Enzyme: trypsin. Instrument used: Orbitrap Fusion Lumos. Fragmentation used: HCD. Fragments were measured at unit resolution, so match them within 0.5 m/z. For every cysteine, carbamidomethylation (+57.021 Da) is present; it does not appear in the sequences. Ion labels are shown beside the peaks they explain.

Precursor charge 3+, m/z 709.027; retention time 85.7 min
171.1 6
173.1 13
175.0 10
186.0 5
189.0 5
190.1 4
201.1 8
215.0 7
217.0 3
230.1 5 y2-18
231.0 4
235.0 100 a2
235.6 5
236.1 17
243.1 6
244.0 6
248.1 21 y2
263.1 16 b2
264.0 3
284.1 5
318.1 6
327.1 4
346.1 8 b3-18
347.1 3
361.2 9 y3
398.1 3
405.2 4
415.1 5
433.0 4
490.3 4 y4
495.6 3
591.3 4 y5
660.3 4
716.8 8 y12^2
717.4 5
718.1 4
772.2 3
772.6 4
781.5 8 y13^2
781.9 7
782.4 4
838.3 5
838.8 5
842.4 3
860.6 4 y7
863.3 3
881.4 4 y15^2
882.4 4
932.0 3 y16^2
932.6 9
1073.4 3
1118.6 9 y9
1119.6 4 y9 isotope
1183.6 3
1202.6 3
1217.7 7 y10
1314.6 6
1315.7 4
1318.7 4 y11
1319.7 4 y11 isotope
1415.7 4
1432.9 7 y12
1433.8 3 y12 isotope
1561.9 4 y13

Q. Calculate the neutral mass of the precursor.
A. Neutral mass = 3 × (m/z − 1.00728) = 2124.059 Da.

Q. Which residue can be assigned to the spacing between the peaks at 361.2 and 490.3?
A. The two peaks differ by 129.1; this matches glutamate (E), residue mass 129.0.

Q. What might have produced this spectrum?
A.
* DFTSLENTVEERLTELTK	very high

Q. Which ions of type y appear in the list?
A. y2, y3, y4, y5, y7, y9, y10, y11, y12, y13, y15 and y16.

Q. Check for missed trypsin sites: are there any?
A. 1; cleavage was missed after R12.

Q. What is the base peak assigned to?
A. m/z 235.0 corresponds to a2, i.e. the first 2 residues (DF), charge 1+, minus CO.

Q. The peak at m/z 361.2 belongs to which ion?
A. Peak at m/z 361.2, assigned y3: the last 3 residues (LTK), charge 1+.